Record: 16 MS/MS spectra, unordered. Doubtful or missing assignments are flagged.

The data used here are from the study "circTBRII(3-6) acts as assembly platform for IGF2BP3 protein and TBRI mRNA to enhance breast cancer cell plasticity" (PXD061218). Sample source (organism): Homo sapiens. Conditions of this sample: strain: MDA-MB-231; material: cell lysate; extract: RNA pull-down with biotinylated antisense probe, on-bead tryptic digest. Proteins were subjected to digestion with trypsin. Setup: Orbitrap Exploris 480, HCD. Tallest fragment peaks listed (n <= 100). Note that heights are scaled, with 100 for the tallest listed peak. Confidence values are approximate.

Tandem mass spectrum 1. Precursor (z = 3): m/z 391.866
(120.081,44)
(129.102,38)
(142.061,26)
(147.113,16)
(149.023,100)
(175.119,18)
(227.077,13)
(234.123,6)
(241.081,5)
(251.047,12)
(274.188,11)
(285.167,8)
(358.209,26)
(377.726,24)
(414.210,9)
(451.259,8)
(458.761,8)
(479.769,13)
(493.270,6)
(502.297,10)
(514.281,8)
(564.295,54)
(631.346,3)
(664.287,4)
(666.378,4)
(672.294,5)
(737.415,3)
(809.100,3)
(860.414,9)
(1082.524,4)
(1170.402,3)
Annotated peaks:
m/z 175.119: y(1)+
m/z 274.188: y(2)+
m/z 285.167: b(2)+
m/z 414.210: b(3)+
m/z 502.297: y(4)+
m/z 631.346: y(5)+
m/z 672.294: b(5)+
Sequence: RQEEEEVVR - good
Calculated mass: 1172.5786 Da | Neutral mass: 1172.576 Da

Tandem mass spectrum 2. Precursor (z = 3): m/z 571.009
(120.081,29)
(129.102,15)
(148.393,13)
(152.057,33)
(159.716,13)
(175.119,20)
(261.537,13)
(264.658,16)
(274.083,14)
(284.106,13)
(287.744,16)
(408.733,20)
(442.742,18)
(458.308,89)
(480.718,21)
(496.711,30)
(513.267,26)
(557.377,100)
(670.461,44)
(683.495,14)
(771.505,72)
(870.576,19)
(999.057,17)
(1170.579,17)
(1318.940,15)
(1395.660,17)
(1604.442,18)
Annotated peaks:
m/z 175.119: y(1)+
m/z 458.308: y(4)+
m/z 513.267: b(5)+
m/z 557.377: y(5)+
m/z 670.461: y(6)+
m/z 771.505: y(7)+
m/z 870.576: y(8)+
Sequence: IGNVEISQVTIVGIIR - good
Calculated mass: 1710.0040 Da | Neutral mass: 1710.005 Da

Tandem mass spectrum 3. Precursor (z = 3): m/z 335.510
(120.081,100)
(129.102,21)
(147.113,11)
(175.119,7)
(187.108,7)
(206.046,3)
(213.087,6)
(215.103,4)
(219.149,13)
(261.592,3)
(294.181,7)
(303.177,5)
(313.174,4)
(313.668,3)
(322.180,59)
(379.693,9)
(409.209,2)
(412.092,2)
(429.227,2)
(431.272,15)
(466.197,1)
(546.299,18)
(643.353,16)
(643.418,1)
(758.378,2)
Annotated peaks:
m/z 120.081: imm. F
m/z 175.119: y(1)+
m/z 187.108: internal VD-CO
m/z 213.087: internal DP
m/z 215.103: internal VD
m/z 219.149: a(2)+
m/z 303.177: y(2)+
m/z 313.174: y(5)-H2O++
m/z 313.668: y(5)-NH3++
m/z 322.180: y(5)++
m/z 379.693: y(6)++
m/z 429.227: y(7)++
m/z 431.272: y(3)+
m/z 546.299: y(4)+
m/z 643.353: y(5)+
m/z 758.378: y(6)+
Sequence: FVDPDKQR - firm
Calculated mass: 1003.5087 Da | Neutral mass: 1003.508 Da

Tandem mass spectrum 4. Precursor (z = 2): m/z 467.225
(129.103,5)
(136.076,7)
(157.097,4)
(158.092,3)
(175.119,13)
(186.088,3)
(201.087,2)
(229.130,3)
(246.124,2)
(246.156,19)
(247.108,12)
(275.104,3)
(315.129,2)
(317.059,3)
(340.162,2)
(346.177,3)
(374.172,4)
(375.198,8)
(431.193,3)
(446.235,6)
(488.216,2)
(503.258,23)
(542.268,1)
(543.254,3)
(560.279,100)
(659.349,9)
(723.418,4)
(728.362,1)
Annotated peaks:
m/z 158.092: y(1)-NH3+
m/z 175.119: y(1)+
m/z 229.130: y(2)-NH3+
m/z 246.156: y(2)+
m/z 375.198: y(3)+
m/z 431.193: b(4)+
m/z 446.235: y(4)+
m/z 488.216: b(5)+
m/z 503.258: y(5)+
Sequence: [+42.0106]-M[+15.9949]AAVGAEAR - firm
Calculated mass: 932.4386 Da | Neutral mass: 932.435 Da

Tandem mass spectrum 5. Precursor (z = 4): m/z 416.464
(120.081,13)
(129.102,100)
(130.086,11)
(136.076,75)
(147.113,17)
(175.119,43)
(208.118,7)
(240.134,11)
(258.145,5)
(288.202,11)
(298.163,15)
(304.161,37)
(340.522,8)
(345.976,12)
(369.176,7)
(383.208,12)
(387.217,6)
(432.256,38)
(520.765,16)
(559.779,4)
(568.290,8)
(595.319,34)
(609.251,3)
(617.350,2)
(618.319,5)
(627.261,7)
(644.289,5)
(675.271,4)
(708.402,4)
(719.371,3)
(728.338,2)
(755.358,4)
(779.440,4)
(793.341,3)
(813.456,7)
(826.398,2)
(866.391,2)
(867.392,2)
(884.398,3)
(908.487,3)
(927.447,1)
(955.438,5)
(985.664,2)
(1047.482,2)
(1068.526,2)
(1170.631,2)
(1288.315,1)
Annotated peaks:
m/z 120.081: imm. F
m/z 129.102: y(1)-H2O+
m/z 130.086: y(1)-NH3+
m/z 147.113: y(1)+
m/z 298.163: y(5)++
m/z 595.319: y(5)+
m/z 755.358: b(7)+
m/z 779.440: y(7)+
m/z 866.391: b(8)-H2O+
m/z 867.392: b(8)-NH3+
m/z 884.398: b(8)+
m/z 908.487: y(8)+
m/z 1068.526: b(10)+
Sequence: NQEQLAAELAEFTAK - good
Calculated mass: 1661.8261 Da | Neutral mass: 1661.827 Da

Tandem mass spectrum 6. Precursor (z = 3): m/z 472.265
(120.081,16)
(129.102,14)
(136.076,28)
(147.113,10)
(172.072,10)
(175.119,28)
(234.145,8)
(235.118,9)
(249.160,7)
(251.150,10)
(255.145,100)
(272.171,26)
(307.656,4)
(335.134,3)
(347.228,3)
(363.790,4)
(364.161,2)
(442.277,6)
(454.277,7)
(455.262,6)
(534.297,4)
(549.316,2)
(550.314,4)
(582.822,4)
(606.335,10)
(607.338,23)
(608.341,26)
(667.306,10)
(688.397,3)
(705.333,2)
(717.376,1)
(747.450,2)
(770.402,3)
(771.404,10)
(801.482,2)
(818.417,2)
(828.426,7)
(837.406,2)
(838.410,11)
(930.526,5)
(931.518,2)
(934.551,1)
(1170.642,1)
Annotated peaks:
m/z 129.102: y(1)-H2O+
m/z 147.113: y(1)+
m/z 234.145: y(2)+
m/z 251.150: b(2)+
m/z 307.656: b(5)++
m/z 347.228: y(3)+
m/z 534.297: y(9)++
m/z 582.822: y(10)++
m/z 688.397: y(6)+
m/z 801.482: y(7)+
m/z 930.526: y(8)+
Sequence: LHPHELNNLLSK - good
Calculated mass: 1413.7728 Da | Neutral mass: 1413.773 Da

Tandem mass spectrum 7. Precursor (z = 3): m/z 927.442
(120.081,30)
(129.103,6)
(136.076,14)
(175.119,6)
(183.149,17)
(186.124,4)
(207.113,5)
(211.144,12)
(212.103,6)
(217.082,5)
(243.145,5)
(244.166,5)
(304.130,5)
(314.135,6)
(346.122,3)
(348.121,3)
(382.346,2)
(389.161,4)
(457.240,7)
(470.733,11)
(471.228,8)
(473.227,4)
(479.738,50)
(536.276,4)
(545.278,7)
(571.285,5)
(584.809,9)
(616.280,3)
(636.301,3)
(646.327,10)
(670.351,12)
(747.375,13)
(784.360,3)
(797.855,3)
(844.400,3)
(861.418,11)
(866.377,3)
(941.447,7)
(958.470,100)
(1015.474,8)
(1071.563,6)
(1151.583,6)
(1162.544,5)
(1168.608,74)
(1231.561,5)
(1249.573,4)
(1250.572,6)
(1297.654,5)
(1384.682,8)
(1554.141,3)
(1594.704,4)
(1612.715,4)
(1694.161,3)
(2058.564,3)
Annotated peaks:
m/z 120.081: imm. F
m/z 175.119: y(1)+
m/z 183.149: internal PL-CO
m/z 211.144: internal PL
m/z 212.103: internal PN
m/z 217.082: internal SE
m/z 243.145: b(2)+
m/z 314.135: internal SEP
m/z 346.122: internal TED
m/z 457.240: b(4)+
m/z 470.733: y(8)-H2O++
m/z 471.228: y(8)-NH3++
m/z 479.738: y(8)++
m/z 536.276: y(9)++
m/z 545.278: y(4)+
m/z 571.285: b(5)+
m/z 584.809: y(10)++
m/z 616.280: b(11)-H2O++
m/z 646.327: y(5)+
m/z 670.351: b(6)+
m/z 747.375: y(6)+
m/z 797.855: b(14)-H2O++
m/z 844.400: y(7)-NH3+
m/z 861.418: y(7)+
m/z 941.447: y(8)-NH3+
m/z 958.470: y(8)+
m/z 1015.474: b(9)+
m/z 1071.563: y(9)+
m/z 1151.583: y(10)-NH3+
m/z 1162.544: b(10)+
m/z 1168.608: y(10)+
m/z 1231.561: b(11)-H2O+
m/z 1249.573: b(11)+
m/z 1250.572: b(11)+ isotope
m/z 1297.654: y(11)+
m/z 1384.682: y(12)+
m/z 1594.704: b(14)-H2O+
m/z 1612.715: b(14)+
Sequence: NKDVNVTEDFSFSEPLPNTTNQQR - firm
Calculated mass: 2779.3049 Da | Neutral mass: 2779.304 Da

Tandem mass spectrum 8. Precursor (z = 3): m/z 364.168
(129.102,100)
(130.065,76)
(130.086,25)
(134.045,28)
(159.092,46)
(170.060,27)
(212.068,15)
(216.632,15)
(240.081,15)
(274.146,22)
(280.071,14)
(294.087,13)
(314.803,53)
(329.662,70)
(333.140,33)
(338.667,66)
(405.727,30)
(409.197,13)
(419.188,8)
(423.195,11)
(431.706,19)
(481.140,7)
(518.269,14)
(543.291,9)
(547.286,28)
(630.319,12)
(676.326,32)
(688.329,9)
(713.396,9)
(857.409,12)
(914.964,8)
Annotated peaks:
m/z 129.102: y(1)-H2O+
m/z 130.086: y(1)-NH3+
m/z 159.092: imm. W
m/z 212.068: b(2)-NH3+
m/z 216.632: y(3)++
m/z 274.146: y(4)++
m/z 329.662: y(5)-H2O++
m/z 338.667: y(5)++
m/z 423.195: y(6)-NH3++
m/z 431.706: y(6)++
m/z 547.286: y(4)+
m/z 676.326: y(5)+
Sequence: NNWEDREK - firm
Calculated mass: 1089.4839 Da | Neutral mass: 1089.482 Da

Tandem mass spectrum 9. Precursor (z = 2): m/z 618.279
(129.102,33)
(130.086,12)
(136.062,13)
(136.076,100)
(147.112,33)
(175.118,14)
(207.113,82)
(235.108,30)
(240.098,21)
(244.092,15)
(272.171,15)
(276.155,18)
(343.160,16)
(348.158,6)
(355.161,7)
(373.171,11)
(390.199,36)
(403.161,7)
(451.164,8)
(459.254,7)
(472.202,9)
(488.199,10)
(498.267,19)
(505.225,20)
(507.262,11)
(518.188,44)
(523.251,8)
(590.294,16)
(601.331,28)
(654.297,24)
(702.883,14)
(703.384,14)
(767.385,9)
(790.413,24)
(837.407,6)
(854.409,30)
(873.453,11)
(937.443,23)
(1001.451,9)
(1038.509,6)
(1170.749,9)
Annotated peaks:
m/z 129.102: y(1)-H2O+
m/z 130.086: y(1)-NH3+
m/z 136.076: imm. Y
m/z 147.112: y(1)+
m/z 207.113: a(2)+
m/z 235.108: b(2)+
m/z 348.158: internal M[+15.9949]SI
m/z 451.164: b(4)-H2O+
m/z 507.262: y(4)+
m/z 590.294: y(5)-CH4SO+
m/z 654.297: y(5)+
m/z 703.384: y(6)-CH4SO+
m/z 767.385: y(6)+
m/z 790.413: y(7)-CH4SO+
m/z 854.409: y(7)+
m/z 1001.451: y(8)+
Sequence: AYM[+15.9949]SIM[+15.9949]TQMK - fair; alternatively AYM[+15.9949]SIMTQM[+15.9949]K - speculative
Too few site-determining ions to place the modification firmly.
Neutral mass: 1234.543 Da

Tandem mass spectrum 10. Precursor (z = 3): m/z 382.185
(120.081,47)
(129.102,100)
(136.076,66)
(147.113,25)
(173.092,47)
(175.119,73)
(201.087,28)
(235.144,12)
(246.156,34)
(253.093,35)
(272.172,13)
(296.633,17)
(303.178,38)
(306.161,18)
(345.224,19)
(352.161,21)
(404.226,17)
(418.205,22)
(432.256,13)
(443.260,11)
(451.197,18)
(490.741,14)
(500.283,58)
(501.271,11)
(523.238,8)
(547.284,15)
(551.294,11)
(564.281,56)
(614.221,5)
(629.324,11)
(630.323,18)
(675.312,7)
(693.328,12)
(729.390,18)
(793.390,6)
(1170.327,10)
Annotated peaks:
m/z 175.119: y(1)+
m/z 246.156: y(2)+
m/z 345.224: y(3)+
m/z 352.161: b(3)+
m/z 432.256: y(4)+
m/z 523.238: y(9)++
m/z 547.284: y(5)+
m/z 630.323: y(6)-CH4SO+
m/z 729.390: y(7)-CH4SO+
m/z 793.390: y(7)+
Sequence: VDHVM[+15.9949]DSVAR - firm
Calculated mass: 1143.5343 Da | Neutral mass: 1143.533 Da

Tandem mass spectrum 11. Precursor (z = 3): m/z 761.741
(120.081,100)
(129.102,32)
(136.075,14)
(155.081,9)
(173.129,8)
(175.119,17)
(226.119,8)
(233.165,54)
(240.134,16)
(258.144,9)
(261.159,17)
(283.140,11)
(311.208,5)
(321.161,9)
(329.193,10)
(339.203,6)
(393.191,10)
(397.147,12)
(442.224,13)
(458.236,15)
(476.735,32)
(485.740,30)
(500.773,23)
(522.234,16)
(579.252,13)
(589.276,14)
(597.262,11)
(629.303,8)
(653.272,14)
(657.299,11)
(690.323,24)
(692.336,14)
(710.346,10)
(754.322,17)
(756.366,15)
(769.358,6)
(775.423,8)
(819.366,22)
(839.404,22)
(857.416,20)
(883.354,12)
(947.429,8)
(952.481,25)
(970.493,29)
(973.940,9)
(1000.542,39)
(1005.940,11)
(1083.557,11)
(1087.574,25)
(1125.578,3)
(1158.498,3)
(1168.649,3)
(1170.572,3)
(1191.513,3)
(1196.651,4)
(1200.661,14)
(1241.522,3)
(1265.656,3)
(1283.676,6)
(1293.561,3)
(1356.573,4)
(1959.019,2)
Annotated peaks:
m/z 120.081: imm. F
m/z 175.119: y(1)+
m/z 226.119: internal PQ
m/z 240.134: internal KE-H2O
m/z 258.144: internal KE
m/z 321.161: b(5)++
m/z 442.224: b(7)++
m/z 476.735: b(8)-H2O++
m/z 485.740: b(8)++
m/z 500.773: y(8)++
m/z 1000.542: y(8)+
m/z 1083.557: b(9)+
m/z 1087.574: y(9)+
m/z 1168.649: a(10)+
m/z 1196.651: b(10)+
m/z 1200.661: y(10)+
m/z 1265.656: b(11)-H2O+
m/z 1283.676: b(11)+
Sequence: RFHEALESILSPQETLKER - good
Calculated mass: 2282.2019 Da | Neutral mass: 2282.201 Da

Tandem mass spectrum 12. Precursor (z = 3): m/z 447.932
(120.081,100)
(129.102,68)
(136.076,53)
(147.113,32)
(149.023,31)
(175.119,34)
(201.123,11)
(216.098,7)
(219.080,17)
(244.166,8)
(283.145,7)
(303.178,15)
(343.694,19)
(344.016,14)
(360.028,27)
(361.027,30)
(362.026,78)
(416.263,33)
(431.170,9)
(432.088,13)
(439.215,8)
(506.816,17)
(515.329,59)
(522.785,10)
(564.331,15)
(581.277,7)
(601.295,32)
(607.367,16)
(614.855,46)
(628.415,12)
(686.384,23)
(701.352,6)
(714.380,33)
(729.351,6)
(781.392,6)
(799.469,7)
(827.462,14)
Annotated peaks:
m/z 175.119: y(1)+
m/z 303.178: y(2)+
m/z 416.263: y(3)+
m/z 506.816: y(8)++
m/z 515.329: y(4)+
m/z 564.331: y(9)++
m/z 601.295: b(5)+
m/z 614.855: y(10)++
m/z 628.415: y(5)+
m/z 686.384: a(6)+
m/z 714.380: b(6)+
m/z 799.469: a(7)+
m/z 827.462: b(7)+
Sequence: LTDRDIIVLQR - firm
Calculated mass: 1340.7776 Da | Neutral mass: 1340.774 Da

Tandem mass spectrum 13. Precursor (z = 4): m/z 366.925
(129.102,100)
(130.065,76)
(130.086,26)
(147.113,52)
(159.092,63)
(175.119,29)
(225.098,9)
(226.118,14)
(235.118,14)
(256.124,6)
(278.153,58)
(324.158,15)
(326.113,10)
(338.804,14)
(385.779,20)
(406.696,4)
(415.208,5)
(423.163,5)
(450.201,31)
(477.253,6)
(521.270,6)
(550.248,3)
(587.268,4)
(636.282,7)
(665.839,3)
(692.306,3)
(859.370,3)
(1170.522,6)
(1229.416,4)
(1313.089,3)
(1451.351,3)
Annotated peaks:
m/z 129.102: y(1)-H2O+
m/z 130.086: y(1)-NH3+
m/z 147.113: y(1)+
m/z 159.092: imm. W
m/z 225.098: internal HS
m/z 226.118: b(2)-NH3+
m/z 235.118: internal PH
m/z 278.153: y(2)+
m/z 406.696: b(7)-NH3++
m/z 415.208: b(7)++
m/z 450.201: y(4)+
m/z 477.253: b(4)+
m/z 587.268: internal PHHSQ
m/z 636.282: y(5)+
Sequence: KNPHHSQWGDMK - good
Calculated mass: 1463.6728 Da | Neutral mass: 1463.671 Da

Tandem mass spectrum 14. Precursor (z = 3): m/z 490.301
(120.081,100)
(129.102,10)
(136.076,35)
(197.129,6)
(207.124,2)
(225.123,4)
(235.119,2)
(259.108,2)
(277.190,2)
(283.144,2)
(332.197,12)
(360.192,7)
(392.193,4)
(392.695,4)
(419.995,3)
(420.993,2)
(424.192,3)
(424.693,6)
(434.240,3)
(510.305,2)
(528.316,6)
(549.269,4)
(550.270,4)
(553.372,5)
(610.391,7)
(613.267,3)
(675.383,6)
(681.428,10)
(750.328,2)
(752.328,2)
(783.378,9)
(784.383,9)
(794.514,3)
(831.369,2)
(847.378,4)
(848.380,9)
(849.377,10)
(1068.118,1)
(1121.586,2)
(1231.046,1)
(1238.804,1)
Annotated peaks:
m/z 120.081: b(2)-H2O++
m/z 129.102: y(1)-H2O+
m/z 277.190: y(5)++
m/z 332.197: internal FLA
m/z 510.305: b(5)-H2O+
m/z 528.316: b(5)+
m/z 553.372: y(5)+
m/z 610.391: y(6)+
m/z 675.383: b(6)+
m/z 681.428: y(7)+
m/z 794.514: y(8)+
Sequence: KQGTIFLAGPPLVK - good
Calculated mass: 1467.8813 Da | Neutral mass: 1467.881 Da

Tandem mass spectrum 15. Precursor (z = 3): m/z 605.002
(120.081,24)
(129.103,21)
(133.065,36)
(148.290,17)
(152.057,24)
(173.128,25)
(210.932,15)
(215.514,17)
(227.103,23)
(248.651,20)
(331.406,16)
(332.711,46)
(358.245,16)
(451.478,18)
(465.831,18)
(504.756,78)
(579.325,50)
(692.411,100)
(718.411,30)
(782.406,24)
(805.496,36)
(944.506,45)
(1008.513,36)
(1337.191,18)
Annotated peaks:
m/z 120.081: imm. F
m/z 129.103: y(1)-H2O+
m/z 173.128: a(2)+
m/z 227.103: internal PE
m/z 504.756: y(8)++
m/z 579.325: b(5)+
m/z 692.411: b(6)+
m/z 718.411: y(6)-CH4SO+
m/z 782.406: y(6)+
m/z 805.496: b(7)+
m/z 944.506: y(8)-CH4SO+
m/z 1008.513: y(8)+
Sequence: SLLHQLLPEDFLM[+15.9949]LK - good
Calculated mass: 1811.9855 Da | Neutral mass: 1811.984 Da

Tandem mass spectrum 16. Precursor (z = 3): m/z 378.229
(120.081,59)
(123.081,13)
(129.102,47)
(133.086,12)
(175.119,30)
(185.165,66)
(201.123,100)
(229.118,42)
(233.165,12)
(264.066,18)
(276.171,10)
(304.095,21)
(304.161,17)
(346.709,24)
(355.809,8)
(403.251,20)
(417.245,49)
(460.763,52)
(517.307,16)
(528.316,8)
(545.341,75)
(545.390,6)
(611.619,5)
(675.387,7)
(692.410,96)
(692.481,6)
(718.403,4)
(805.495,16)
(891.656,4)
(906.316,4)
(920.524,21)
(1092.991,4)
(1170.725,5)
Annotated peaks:
m/z 120.081: imm. F
m/z 175.119: y(1)+
m/z 185.165: a(2)+
m/z 201.123: internal LD-CO
m/z 229.118: internal LD
m/z 346.709: y(6)++
m/z 460.763: y(8)++
m/z 517.307: y(9)++
m/z 675.387: y(6)-NH3+
m/z 692.410: y(6)+
m/z 920.524: y(8)+
Sequence: VLLDIFTGVR - fair; alternatively VLLDFITGVR - speculative
The order of two neighbouring residues is in doubt.
Neutral mass: 1131.665 Da